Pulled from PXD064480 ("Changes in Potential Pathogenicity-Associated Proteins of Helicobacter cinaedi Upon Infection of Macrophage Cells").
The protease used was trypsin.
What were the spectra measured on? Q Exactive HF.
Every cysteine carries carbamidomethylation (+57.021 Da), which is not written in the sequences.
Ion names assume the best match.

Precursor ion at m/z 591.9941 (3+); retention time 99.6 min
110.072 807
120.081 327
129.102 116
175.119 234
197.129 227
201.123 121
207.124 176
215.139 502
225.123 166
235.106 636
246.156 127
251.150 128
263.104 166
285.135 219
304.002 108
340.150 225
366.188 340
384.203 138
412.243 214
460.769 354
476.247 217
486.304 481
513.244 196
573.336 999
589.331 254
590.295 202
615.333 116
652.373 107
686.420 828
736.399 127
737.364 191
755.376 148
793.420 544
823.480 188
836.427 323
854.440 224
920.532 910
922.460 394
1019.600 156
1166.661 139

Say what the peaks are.
mz,ion
175.119,y1
486.304,y4
573.336,y5
686.420,y6
823.480,y7
412.243,y7++
920.532,y8
460.769,y8++
1019.600,y9
1166.661,y10
652.373,y11++
755.376,b6
854.440,b7
476.247,b8++
225.123,b2-H2O
340.150,b3-H2O
590.295,b5-H2O
737.364,b6-H2O
836.427,b7-H2O
215.139,a2
197.129,int VP
201.123,int LS
251.150,int IH
285.135,int HF
384.203,int HFV
513.244,int DIHF
110.072,imm. H
120.081,imm. F

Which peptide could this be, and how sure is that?
ELDIHFVPHLSPITR
Estimated confidence: 99%
Could also be: none

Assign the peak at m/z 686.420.
The signal at m/z 686.420 corresponds to y6, namely the last 6 residues (LSPITR), charge 1+.